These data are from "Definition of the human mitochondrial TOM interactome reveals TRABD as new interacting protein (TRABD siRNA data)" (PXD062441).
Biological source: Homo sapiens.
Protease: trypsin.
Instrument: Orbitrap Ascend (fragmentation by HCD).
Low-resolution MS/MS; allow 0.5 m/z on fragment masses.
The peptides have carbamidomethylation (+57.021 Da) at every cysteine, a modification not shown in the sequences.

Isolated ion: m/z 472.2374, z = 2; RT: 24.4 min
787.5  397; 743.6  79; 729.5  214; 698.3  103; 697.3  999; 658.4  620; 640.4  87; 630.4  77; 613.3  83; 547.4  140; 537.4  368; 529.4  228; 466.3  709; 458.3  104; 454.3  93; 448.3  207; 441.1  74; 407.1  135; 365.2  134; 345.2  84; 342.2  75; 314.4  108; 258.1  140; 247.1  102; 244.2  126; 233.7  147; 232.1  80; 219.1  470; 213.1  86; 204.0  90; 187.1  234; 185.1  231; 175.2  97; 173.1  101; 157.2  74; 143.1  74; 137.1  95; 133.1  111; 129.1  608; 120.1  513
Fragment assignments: {"y1": 185.1, "a2": 219.1, "y4^2": 233.7, "b2": 247.1, "b3": 407.1, "y4-18": 448.3, "y4": 466.3, "y5": 537.4, "y6": 697.3, "y6 isotope": 698.3}
Best match: FVCAPPSR[Label:13C(6)15N(4)]
Estimated probability: 0.99
PTMs: a heavy SILAC label on R8
Molecular formula: C35[13C]6H64N8[15N]4O11S
Error: -2.0 ppm
Matched intensity: 41%
Cleavages seen: 4 of 7
Taxon: Homo sapiens
Order taken from the database: F1-V2, P5-S7